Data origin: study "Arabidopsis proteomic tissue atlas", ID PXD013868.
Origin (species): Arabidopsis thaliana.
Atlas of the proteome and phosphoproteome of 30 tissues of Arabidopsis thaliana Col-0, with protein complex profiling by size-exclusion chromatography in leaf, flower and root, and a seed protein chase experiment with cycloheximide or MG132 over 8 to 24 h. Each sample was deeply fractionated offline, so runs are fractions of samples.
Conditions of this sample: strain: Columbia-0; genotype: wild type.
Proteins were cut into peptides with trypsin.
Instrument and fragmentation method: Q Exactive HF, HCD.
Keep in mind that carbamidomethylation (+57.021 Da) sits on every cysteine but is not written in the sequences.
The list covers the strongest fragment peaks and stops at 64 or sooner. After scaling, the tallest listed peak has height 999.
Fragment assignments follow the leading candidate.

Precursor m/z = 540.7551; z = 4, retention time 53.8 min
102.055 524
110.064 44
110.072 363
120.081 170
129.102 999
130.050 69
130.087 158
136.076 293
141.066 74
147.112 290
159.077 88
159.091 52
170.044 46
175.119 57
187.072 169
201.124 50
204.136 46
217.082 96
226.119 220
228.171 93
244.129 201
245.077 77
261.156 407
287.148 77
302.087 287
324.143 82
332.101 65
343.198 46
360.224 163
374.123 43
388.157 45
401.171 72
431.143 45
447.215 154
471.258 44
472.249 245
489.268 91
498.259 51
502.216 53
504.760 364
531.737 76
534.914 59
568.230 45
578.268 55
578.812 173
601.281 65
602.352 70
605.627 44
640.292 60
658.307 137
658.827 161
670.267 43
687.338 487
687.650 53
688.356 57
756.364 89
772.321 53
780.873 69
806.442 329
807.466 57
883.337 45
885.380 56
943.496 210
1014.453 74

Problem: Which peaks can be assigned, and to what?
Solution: 147.11 y_1 +K, 261.16 y_2 +N, 360.22 y_3 +V, 489.27 y_4 +E, 602.35 y_5 +L, 806.44 y_7 +GF, 943.50 y_8 +H, 578.81 y_10++ +NV, 658.83 y_11++ +C, 687.34 y_12++ +G, 687.65 y_18+++, 228.17 b_2 +VK, 343.20 b_3 +D, 601.28 b_5 +EE, 658.31 b_6 +G, 129.10 y_1-H2O, 130.09 y_1-NH3, 244.13 y_2-NH3, 471.26 y_4-H2O, 640.29 b_6-H2O, 159.08 int EG-CO, 187.07 int EG, 217.08 int DE-CO, 245.08 int DE, 332.10 int GCN, 374.12 int DEE, 431.14 int DEEG, 502.22 int KDEE, 102.06 immonium E, 110.07 immonium H, 120.08 immonium F

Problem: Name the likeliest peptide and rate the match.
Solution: VKDEEGEGCNVHGFLEVNK
Certainty: 0.99